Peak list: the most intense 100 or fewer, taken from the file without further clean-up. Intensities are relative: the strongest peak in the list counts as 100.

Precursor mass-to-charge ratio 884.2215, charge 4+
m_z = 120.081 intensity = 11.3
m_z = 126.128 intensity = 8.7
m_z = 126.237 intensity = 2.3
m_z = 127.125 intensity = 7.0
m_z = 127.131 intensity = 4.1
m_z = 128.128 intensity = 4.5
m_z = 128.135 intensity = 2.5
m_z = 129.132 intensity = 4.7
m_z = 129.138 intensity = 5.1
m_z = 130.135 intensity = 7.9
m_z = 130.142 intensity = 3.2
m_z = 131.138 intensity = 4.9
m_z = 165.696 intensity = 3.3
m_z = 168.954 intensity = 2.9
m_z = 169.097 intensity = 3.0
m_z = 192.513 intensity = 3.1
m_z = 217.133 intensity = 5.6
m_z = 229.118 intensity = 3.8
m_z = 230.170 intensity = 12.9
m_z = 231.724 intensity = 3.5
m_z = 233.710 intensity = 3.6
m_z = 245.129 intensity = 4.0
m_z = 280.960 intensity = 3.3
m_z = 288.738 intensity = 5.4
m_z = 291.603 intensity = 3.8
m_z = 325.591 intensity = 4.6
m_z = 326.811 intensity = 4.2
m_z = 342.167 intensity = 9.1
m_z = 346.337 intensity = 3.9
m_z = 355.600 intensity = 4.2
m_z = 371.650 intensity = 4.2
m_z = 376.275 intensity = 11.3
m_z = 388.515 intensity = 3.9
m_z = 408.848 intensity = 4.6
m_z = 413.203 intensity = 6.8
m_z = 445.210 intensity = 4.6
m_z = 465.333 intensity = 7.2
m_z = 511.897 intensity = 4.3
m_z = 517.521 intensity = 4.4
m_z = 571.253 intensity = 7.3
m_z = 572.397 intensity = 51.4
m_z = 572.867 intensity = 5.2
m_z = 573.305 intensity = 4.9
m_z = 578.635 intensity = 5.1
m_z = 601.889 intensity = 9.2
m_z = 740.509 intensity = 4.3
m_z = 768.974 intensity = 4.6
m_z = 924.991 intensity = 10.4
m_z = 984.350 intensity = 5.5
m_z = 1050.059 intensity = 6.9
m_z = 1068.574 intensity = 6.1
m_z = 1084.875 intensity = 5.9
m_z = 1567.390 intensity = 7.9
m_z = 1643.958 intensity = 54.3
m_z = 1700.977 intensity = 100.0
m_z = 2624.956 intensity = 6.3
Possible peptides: {"(ac)-ASPFSGALQLTDLDDFIGPSQEC(cam)IK(tmt)PVK(tmt)": "90%"}
Monoisotopic mass: 3532.8529 Da; Precursor error: +1.1 ppm; Share of listed intensity explained: 68%; Backbone bonds with an ion: 7 of 27; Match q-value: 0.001; Protein match: Cytosolic iron-sulfur assembly component 3 (CIAO3, Q9H6Q4); Location: 2-29; Taxon: Homo sapiens; Order not fixed by the main ion series: A1-F4, S5-I17, P19-E22, C23-I24, P26-V27
Annotation:
376.275  y1
572.397  y3
465.333  y4^2
601.889  y6^2
1643.958  y10
1700.977  y11
445.210  b4
571.253  b6-H2O
217.133  internal PF-CO
229.118  internal DL
245.129  internal PF
573.305  internal PFSGAL
120.081  imm F
230.170  whole tag
126.128  reporter ion
127.125  reporter ion
127.131  reporter ion
128.128  reporter ion
128.135  reporter ion
129.132  reporter ion
129.138  reporter ion
130.135  reporter ion
130.142  reporter ion
131.138  reporter ion

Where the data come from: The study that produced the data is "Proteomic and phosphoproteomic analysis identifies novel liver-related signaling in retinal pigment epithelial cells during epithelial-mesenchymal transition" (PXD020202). Sample from Homo sapiens. Experimental condition: strain: hiPSC-derived retinal pigment epithelium (from IMR-90 fibroblast iPSCs); material: cells. Enzymatic digestion was performed using trypsin. Run on Q Exactive. Fragments with a clear isotope pattern were recalculated as singly charged ions.